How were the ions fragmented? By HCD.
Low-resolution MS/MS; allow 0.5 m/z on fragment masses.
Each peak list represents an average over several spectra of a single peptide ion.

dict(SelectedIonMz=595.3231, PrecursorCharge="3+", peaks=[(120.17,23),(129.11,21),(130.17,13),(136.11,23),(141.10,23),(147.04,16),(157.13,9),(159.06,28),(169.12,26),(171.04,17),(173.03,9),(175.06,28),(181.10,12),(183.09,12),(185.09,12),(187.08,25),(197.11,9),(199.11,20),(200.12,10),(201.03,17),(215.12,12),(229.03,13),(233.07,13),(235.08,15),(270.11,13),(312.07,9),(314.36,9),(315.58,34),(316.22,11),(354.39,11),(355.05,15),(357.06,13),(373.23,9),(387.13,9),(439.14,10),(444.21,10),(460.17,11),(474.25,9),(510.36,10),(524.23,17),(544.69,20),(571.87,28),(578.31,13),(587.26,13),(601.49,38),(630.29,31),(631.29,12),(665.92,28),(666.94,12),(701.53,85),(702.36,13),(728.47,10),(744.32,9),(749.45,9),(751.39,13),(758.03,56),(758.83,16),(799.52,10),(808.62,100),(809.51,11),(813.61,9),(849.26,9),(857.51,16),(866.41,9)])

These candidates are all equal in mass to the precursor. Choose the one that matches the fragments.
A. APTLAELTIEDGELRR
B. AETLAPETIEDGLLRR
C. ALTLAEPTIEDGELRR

The answer is A.

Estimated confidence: very high
Ions assigned:
a_2	141.10
b_2	169.12
y_1	175.06
b_3	270.11
y_5(2+)	315.58
y_3	444.21
y_9(2+)	544.69
y_10(2+)	601.49
y_5	630.29
y_5 M+1	631.29
y_11(2+)	665.92
y_12(2+)	701.53
y_13(2+)	758.03
y_14(2+)	808.62